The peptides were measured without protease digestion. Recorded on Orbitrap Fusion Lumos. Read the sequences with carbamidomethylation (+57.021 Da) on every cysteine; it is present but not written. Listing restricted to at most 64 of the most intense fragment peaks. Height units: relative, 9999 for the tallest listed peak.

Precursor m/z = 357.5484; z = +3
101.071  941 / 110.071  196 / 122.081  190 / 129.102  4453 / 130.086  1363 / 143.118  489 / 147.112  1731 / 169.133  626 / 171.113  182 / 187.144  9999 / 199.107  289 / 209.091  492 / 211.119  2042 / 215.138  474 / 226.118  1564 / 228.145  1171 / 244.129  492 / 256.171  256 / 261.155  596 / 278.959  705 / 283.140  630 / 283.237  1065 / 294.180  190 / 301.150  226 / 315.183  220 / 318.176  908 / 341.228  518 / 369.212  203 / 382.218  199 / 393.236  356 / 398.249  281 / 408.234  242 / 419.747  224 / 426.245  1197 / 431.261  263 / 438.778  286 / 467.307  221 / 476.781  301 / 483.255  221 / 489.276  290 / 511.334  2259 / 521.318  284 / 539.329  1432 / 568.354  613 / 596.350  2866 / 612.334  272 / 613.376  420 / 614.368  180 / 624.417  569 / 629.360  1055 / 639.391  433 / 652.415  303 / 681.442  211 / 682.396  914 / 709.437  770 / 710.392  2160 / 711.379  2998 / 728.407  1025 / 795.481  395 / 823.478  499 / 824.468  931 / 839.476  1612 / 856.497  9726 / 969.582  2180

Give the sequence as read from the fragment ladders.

Precursor (3+) at m/z 357.5484: neutral mass 1069.623 Da.

y series from the C-terminal end, starting value H2O + H+ (19.018):
y1 147.112: +128.094 = K
y2 261.155: +114.043 = N
y3 318.176: +57.021 = G
y4 431.261: +113.085 = L/I
y6 629.360: +198.099 = a gap that may be P + T (this step gives no order)
y8 856.497: +227.137 = a gap that may be A + R, or L/I + N, or Q + V (this step gives no order)
y9 969.582: +113.085 = L/I
Remainder from the last y ion to MH+: 101.05 = T

b-ion ladder, read starting at the N-terminus, from a single proton (1.007):
b2 215.138: +214.131 = a gap that may be L/I + T (this step gives no order)
b? 539.329: +324.191 = residues left unassigned

b 539.329 plus y 629.360 differs from the neutral mass plus two protons by 97.05 = P
b 539.329 plus y 431.261 differs from the neutral mass plus two protons by 101.05 = T

These singly charged ions give only part of the sequence: TL(227.137 Da)PTLGNK. Mass does not tell L from I, so L stands for either.

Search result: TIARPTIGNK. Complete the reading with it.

AR accounts for the 227.137 gap (calc. 227.138).
Whole peptide: calculated 1069.624 Da, measured 1069.623.

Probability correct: 99%
What each peak is:
m/z 147.112: y1
m/z 261.155: y2
m/z 318.176: y3
m/z 431.261: y4
m/z 629.360: y6
m/z 315.183: y6 2+
m/z 393.236: y7 2+
m/z 856.497: y8
m/z 969.582: y9
m/z 215.138: b2
m/z 539.329: b5
m/z 129.102: y1-H2O
m/z 130.086: y1-NH3
m/z 244.129: y2-NH3
m/z 301.150: y3-NH3
m/z 612.334: y6-NH3
m/z 839.476: y8-NH3
m/z 419.747: y8-H2O 2+
m/z 476.781: y9-NH3 2+
m/z 521.318: b5-H2O
m/z 187.144: a2
m/z 511.334: a5
m/z 143.118: internal IG-CO
m/z 171.113: internal IG
m/z 199.107: internal PT
m/z 228.145: internal AR
m/z 341.228: internal IAR
m/z 369.212: internal PTIG
m/z 426.245: internal ARPT
m/z 483.255: internal PTIGN